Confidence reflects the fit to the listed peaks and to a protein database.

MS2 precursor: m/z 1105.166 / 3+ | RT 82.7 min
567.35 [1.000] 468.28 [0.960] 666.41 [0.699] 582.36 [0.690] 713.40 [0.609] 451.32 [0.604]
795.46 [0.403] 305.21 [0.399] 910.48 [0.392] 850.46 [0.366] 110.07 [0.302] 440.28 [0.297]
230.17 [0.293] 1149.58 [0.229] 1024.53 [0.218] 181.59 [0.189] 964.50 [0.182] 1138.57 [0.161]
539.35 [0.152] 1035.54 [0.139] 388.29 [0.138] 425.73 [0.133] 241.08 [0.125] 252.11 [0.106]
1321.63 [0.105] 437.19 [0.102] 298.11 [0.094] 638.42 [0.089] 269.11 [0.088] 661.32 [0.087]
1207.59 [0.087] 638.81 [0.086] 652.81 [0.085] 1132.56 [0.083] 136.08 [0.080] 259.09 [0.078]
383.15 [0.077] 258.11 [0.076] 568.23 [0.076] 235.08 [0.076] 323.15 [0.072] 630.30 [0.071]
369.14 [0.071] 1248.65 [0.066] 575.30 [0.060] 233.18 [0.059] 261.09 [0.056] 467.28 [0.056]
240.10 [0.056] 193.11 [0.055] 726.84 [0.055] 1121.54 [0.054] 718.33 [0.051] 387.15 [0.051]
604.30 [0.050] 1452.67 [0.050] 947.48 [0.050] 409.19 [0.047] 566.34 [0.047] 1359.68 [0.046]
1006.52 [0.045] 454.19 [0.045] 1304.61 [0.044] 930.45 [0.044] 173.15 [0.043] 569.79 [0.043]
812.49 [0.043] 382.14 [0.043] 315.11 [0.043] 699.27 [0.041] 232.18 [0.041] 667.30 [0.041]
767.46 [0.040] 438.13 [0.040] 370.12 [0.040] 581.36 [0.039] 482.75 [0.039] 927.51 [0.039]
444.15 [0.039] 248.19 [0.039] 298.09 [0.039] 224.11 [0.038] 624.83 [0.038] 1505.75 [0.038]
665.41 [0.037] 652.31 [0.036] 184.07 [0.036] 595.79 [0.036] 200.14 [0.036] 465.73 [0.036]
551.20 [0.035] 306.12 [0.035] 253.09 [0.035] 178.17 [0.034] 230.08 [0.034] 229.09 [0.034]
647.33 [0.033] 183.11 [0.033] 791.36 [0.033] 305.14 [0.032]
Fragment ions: 567.35 (b2) | 468.28 (b1) | 666.41 (b3) | 582.36 (y2) | 713.40 (y3) | 451.32 (y1) | 795.46 (b4) | 305.21 (whole tag) | 910.48 (b5) | 850.46 (y4) | 110.07 (Imm-H) | 440.28 (a1) | 1149.58 (y7) | 1024.53 (b6) | 964.50 (y5) | 1138.57 (b7) | 539.35 (a2) | 1035.54 (y6) | 425.73 (y4++) | 241.08 (int EE-H2O) | 252.11 (int NH) | 1321.63 (b9-H3PO4) | 437.19 (int NANH) | 638.42 (a3) | 269.11 (int HM) | 1207.59 (b8-H3PO4) | 1132.56 (y7-NH3) | 136.08 (Imm-Y) | 259.09 (int EE) | 383.15 (int NHM) | 258.11 (int EQ) | 323.15 (int ANH) | 369.14 (int EEQ-H2O) | 1248.65 (y8) | 575.30 (y7++) | 261.09 (int ME) | 240.10 (int EQ-H2O) | 1121.54 (b7-NH3) | 387.15 (int EEQ) | 1452.67 (b10-H3PO4) | 947.48 (y5-NH3) | 1359.68 (y9-NH3) | 1006.52 (b6-H2O) | 454.19 (int ANHM) | 767.46 (a4) | 482.75 (y5++) | 224.11 (int NH-CO) | 624.83 (y8++) | 1505.75 (y10) | 230.08 (int DN) | 229.09 (int NN)
Rank 1: (tmtpro)-YVVEDNNS(ph)NMEEEQVNANHMMK(tmtpro)
Probability correct: 99%
Modifications: a TMTpro tag on the N-terminus, phosphorylation on S8 and a TMTpro tag on K22; Calculated monoisotopic mass: 3312.4748 Da; Bonds covered: 16 of 21; Neutral mass: 3312.476 Da

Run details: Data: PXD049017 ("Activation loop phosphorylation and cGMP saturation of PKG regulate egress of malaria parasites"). Source species: Plasmodium falciparum 3D7. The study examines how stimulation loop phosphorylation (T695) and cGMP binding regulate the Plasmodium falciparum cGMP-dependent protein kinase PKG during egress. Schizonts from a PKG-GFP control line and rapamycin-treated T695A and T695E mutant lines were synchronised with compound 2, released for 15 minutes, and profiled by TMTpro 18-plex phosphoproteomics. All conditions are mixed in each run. Recorded for this sample: strain: 3D7; material: schizonts; treatment: compound 2 for 2 h then washout for 15 min; extract: phosphopeptides (SMOAC TiO2 and Fe-NTA), high pH reversed-phase fraction; tmt mix: PKG-GFP control, pkg T695A and pkg T695E lines (rapamycin treated), 3 biological x 2 technical replicates; fraction: 4. enzyme=trypsin. The spectra come from Orbitrap Eclipse, and fragmentation was by HCD.